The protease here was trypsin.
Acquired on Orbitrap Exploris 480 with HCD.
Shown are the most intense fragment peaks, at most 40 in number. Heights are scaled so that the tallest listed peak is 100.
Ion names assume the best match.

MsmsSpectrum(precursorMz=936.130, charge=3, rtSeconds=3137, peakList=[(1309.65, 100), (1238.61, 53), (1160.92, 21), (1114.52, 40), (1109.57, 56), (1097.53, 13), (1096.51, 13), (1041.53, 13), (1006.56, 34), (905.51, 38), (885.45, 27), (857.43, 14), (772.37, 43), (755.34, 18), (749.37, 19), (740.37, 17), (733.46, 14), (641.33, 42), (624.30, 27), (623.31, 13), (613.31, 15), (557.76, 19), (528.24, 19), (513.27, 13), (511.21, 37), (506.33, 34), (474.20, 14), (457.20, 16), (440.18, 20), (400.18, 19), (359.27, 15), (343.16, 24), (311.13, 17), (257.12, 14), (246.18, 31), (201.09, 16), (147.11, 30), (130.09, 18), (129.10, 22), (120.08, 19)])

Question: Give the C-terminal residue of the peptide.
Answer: Lysine, i.e. K.

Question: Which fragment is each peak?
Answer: 120.08: immonium F | 129.10: y1-H2O | 130.09: y1-NH3 | 147.11: y1 | 201.09: AE internal | 246.18: y2 | 257.12: b3 | 311.13: b4-NH3 | 343.16: LND internal | 359.27: y3 | 400.18: NDLG internal | 440.18: b5-NH3 | 457.20: b5 | 474.20: MLND internal | 506.33: y4 | 511.21: b6-NH3 | 528.24: b6 | 623.31: b7-H2O | 624.30: b7-NH3 | 641.33: b7 | 733.46: y6 | 755.34: b8-NH3 | 772.37: b8 | 885.45: b9 | 905.51: y8 | 1006.56: y9 | 1096.51: b11-H2O | 1109.57: y10 | 1114.52: b11 | 1238.61: y11 | 1309.65: y12

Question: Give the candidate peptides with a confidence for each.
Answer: QGAAEALMLNDLGNVAECTGDNIFIVK 99%

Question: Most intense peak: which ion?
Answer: Assignment for m/z 1309.65: y12, i.e. the last 12 residues (AECTGDNIFIVK), charge 1+.